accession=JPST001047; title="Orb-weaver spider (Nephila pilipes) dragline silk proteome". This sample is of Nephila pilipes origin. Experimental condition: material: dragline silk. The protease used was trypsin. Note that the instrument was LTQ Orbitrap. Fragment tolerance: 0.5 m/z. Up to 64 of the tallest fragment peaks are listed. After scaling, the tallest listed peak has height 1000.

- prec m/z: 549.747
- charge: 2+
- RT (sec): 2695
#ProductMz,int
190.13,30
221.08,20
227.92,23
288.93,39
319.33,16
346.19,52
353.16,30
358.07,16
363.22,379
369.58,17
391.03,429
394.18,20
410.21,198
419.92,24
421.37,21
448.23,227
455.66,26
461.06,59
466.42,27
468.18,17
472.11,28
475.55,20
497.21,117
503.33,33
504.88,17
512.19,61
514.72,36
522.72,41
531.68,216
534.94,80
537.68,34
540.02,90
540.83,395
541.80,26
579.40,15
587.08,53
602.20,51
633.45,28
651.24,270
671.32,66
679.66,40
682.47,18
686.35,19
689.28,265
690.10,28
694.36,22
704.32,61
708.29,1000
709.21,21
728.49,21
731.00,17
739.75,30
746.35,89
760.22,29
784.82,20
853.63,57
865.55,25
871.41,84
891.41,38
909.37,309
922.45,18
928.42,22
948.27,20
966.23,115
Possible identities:
- GIGYGPGSGYGGG (confidence 50%)
- GLGYGPGSGYGGG (confidence 50%)
Measured neutral mass: 1097.479 Da
Labelled peaks for the leading candidate: 190.13 (y3), 353.16 (y4), 363.22 (a4), 391.03 (b4), 410.21 (y5), 448.23 (b5), 497.21 (y6), 540.83 (p-H2O^2), 602.20 (b7), 651.24 (y8), 671.32 (b8-H2O), 689.28 (b8), 690.10 (b8+i), 708.29 (y9), 709.21 (y9+i), 746.35 (b9), 871.41 (y10), 891.41 (b10-H2O), 909.37 (b10), 928.42 (y11), 966.23 (b11)